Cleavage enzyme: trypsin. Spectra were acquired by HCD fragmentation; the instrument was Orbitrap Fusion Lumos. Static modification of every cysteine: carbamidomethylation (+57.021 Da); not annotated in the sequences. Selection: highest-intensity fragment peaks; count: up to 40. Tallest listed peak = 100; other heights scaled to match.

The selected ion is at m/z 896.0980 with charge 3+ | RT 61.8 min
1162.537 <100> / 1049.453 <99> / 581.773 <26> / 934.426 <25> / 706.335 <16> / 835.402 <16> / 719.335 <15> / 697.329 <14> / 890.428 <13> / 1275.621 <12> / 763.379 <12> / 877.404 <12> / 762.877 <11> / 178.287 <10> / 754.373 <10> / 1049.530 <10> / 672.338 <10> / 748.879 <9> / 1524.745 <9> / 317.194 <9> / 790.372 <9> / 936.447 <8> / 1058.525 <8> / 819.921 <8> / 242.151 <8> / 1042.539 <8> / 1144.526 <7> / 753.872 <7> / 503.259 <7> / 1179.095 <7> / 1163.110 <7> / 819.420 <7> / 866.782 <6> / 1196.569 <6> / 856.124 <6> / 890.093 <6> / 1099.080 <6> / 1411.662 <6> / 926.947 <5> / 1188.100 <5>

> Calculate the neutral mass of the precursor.
Take the m/z, subtract 1.00728, multiply what remains by 3, and you get 2685.272 Da.

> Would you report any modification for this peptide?
Yes. What should be reported: oxidation on M9 and deamidation on N14.

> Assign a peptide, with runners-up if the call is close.
IEKDWYTLM(ox)NTIIN(deam)GSASEADAAR (0.99)

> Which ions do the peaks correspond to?
1162.537 y(12) | 1049.453 y(11) | 581.773 y(12)²⁺ | 934.426 y(10) | 706.335 b(11)²⁺ | 835.402 b(6) | 719.335 y(7) | 697.329 b(11)-H2O²⁺ | 890.428 precursor-NH3³⁺ | 1275.621 y(13) | 763.379 b(12)²⁺ M+1 | 877.404 y(9) | 762.877 b(12)²⁺ | 754.373 b(12)-H2O²⁺ M+1 | 1049.530 b(8) | 672.338 b(5) | 1524.745 b(12) | 317.194 y(3) | 790.372 y(8) | 936.447 b(7) | 819.921 b(13)²⁺ M+1 | 1144.526 y(12)-H2O | 753.872 b(12)-H2O²⁺ | 503.259 y(5) | 819.420 b(13)²⁺ | 1196.569 b(9) | 890.093 precursor-H2O³⁺ | 1411.662 b(11)

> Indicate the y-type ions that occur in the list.
y3, y5, y7, y8, y9, y10, y11, y12 and y13.